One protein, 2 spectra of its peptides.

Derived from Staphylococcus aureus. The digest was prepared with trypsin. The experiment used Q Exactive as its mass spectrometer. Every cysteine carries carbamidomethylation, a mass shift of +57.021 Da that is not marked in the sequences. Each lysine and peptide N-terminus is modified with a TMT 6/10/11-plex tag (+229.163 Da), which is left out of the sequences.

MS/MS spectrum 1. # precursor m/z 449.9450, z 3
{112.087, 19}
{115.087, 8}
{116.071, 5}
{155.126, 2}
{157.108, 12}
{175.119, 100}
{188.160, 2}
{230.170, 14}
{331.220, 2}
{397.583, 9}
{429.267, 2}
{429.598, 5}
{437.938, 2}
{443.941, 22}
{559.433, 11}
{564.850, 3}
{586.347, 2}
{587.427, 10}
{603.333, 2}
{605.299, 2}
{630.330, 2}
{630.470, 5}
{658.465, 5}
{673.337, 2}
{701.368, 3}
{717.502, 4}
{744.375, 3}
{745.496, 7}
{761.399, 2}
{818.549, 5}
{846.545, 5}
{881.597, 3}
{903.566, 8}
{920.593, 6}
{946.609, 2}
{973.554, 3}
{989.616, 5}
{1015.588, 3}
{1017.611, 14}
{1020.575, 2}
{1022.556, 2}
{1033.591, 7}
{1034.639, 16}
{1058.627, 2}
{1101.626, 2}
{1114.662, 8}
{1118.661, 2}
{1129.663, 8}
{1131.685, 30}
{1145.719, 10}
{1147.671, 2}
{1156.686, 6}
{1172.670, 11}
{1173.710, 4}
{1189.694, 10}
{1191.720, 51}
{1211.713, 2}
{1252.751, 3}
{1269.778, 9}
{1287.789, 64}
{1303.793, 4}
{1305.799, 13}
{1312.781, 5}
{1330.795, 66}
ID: KASTGNRR (prob. 99%)
Fragment ions: 112.087 R-17 immonium, 157.108 y1-18, 175.119 y1, 230.170 whole tag, 331.220 y2, 443.941 p-18^3, 559.433 a1, 587.427 b1, 603.333 y5, 630.470 a2, 658.465 b2, 673.337 y6-17, 717.502 a3, 744.375 y7-17, 745.496 b3, 761.399 y7, 818.549 a4, 846.545 b4, 903.566 b5, 989.616 a6, 1017.611 b6, 1145.719 a7, 1156.686 b7-17, 1173.710 b7

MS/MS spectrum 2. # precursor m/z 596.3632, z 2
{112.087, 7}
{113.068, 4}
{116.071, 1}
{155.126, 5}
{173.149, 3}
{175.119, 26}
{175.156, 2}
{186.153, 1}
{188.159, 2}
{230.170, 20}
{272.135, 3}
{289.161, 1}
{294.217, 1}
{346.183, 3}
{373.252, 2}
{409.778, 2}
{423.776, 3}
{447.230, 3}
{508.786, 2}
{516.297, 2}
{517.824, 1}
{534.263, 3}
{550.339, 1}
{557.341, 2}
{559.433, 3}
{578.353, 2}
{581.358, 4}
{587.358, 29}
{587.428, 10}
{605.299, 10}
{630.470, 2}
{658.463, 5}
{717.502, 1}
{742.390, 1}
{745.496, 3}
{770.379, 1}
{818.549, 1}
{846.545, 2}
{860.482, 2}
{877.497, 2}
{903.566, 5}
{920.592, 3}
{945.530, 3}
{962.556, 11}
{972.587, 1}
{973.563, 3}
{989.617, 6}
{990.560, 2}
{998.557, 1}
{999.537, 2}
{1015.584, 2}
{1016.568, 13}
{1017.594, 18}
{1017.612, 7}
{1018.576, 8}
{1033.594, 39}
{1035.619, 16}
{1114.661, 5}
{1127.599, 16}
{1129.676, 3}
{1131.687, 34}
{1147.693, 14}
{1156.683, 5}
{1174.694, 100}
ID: KASTGNR (prob. 99%)
Fragment ions: 112.087 R-17 immonium, 175.119 y1, 230.170 whole tag, 272.135 y2-17, 289.161 y2, 346.183 y3, 423.776 b4^2, 447.230 y4, 534.263 y5, 559.433 a1, 587.358 p-18^2, 587.428 b1, 605.299 y6, 630.470 a2, 658.463 b2, 717.502 a3, 745.496 b3, 818.549 a4, 846.545 b4, 903.566 b5, 989.617 a6, 1017.612 b6

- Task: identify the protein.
  Large ribosomal subunit protein bL28 (rpmB, P66152).

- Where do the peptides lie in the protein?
  KASTGNR (11-17), KASTGNRR (11-18).

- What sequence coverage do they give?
  8 out of 62 residues (13%).